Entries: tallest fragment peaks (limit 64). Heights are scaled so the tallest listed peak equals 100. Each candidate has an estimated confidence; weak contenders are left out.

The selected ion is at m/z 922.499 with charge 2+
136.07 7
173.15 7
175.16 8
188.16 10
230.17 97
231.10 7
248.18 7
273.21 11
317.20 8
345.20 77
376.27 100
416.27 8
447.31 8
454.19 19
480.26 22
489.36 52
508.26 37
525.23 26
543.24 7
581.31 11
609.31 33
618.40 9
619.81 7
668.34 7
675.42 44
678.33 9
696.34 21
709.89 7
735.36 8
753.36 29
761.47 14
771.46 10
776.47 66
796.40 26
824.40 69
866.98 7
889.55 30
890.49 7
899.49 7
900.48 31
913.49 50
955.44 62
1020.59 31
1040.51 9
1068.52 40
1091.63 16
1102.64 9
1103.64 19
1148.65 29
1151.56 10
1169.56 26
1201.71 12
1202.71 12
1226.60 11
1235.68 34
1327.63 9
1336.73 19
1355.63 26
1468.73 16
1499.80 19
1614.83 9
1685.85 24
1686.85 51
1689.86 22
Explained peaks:
y1	376.27
whole tag	230.17
b1	345.20
b6	824.40
y5	776.47
b7	955.44
y2	489.36
parent-H2O++	913.49
y4	675.42
b8	1068.52
b2	508.26
y10	1235.68
b3	609.31
y7	1020.59
y6	889.55
y9	1148.65
b5	753.36
b11	1355.63
a6	796.40
b9	1169.56
a2	480.26
b4	696.34
y12	1499.80
y11	1336.73
y8	1091.63
a3	581.31
b10	1226.60
b9-H2O	1151.56
b4-H2O	678.33
a11	1327.63
y3	618.40
a1	317.20
b5-H2O	735.36
a4	668.34
Imm-Y	136.07
Peptide: [TMT6plex]-DYTSGAMLTGELK[TMT6plex]
Estimated confidence: confident
Formula: C75[13C]8H136N16[15N]2O26S; Calculated monoisotopic mass: 1842.9803 Da; Explained intensity: 75%; Protein: Tryptophan--tRNA ligase, cytoplasmic (WARS1, A0ABI7XNA1); Protein's organism: Felis catus; Measured neutral mass: 1842.983 Da; Order not shown by the fragments: none

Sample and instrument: The material is from Felis catus. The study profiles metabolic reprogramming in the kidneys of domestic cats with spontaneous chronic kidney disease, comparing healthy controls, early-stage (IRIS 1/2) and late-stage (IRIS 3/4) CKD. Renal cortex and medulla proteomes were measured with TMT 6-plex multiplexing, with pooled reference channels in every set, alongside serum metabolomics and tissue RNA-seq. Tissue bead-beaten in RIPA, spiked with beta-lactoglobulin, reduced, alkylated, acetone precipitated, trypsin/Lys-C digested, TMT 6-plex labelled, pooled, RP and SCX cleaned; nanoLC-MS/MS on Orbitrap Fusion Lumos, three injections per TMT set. Sample details: material: kidney cortex. Peptides were generated by digestion with trypsin. Analysis was carried out on Orbitrap Fusion Lumos.